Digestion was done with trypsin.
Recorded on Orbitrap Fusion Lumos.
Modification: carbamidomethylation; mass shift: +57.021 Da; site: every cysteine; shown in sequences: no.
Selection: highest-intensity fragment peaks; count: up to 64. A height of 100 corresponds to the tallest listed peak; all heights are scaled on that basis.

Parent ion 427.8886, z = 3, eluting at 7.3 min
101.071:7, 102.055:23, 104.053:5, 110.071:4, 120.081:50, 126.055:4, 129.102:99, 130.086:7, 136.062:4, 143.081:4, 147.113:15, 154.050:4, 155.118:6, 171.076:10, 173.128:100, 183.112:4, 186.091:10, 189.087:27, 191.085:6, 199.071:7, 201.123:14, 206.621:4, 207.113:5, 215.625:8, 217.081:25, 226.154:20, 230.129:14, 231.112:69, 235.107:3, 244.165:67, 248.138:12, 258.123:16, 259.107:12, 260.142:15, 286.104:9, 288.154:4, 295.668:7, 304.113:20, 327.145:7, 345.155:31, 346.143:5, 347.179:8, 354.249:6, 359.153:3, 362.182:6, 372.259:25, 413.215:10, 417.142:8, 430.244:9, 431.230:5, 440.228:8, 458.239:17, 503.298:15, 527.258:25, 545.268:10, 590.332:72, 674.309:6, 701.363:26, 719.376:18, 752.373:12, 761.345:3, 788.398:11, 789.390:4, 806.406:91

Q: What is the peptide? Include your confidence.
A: QFSISESMKPK (99%)

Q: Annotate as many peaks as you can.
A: 101.071 -> a1, 102.055 -> immonium E, 104.053 -> immonium M, 120.081 -> immonium F, 129.102 -> y1-H2O, 130.086 -> y1-NH3, 147.113 -> y1, 173.128 -> int SI-CO, 183.112 -> int SI-H2O, 189.087 -> int SE-CO, 199.071 -> int SE-H2O, 201.123 -> int SI, 207.113 -> int FS-CO, 217.081 -> int SE, 226.154 -> y2-H2O, 235.107 -> int FS, 244.165 -> y2, 248.138 -> a2, 258.123 -> b2-H2O, 259.107 -> b2-NH3, 260.142 -> int MK, 286.104 -> int SES-H2O, 288.154 -> int SIS, 295.668 -> y5^2+, 304.113 -> int SES, 345.155 -> b3-H2O, 346.143 -> b3-NH3, 354.249 -> y3-H2O, 372.259 -> y3, 458.239 -> b4-H2O, 503.298 -> y4, 545.268 -> b5-H2O, 590.332 -> y5, 674.309 -> b6-H2O, 701.363 -> y6-H2O, 719.376 -> y6, 761.345 -> b7-H2O, 788.398 -> y7-H2O, 806.406 -> y7

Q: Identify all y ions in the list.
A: y1, y2, y3, y4, y5, y6 and y7.

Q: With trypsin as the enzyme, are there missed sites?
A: None.

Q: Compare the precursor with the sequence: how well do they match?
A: The expected m/z is 427.8884, making the error +0.4 ppm.